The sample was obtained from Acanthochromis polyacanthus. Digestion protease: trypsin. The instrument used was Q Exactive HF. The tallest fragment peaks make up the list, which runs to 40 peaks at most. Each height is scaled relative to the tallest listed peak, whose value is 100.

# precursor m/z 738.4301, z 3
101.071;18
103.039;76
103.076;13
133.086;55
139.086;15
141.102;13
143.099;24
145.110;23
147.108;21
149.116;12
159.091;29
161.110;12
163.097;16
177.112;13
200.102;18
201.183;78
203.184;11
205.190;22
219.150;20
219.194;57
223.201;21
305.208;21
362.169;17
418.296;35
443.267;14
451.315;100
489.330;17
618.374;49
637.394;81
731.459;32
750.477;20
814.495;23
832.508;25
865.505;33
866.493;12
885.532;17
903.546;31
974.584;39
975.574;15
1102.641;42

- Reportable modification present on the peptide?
  Yes (an iTRAQ 8-plex tag on the N-terminus and an iTRAQ 8-plex tag on K14).

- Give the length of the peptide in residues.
  14 residues in total.

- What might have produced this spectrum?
  [+304.2054]-LAELTAAQFVDIWK[+304.2054], probability 99%

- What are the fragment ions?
  451.315 = y1+ | 637.394 = y2+ | 618.374 = b3+ | 1102.641 = b8+ | 974.584 = b7+ | 418.296 = b1+ | 865.505 = y4+ | 731.459 = b4+ | 903.546 = b6+ | 159.091 = imm(W) | 832.508 = b5+ | 814.495 = b5-H2O+ | 750.477 = y3+ | 101.071 = imm(Q) | 200.102 = AQ internal | 489.330 = b2+ | 885.532 = b6-H2O+ | 362.169 = FVD internal

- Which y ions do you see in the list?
  y1, y2, y3 and y4.

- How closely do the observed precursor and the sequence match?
  The deviation from the calculated m/z of 738.4312 is -1.5 ppm.

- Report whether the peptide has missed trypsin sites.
  Missed cleavages: none.

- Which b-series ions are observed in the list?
  b1, b2, b3, b4, b5, b6, b7 and b8.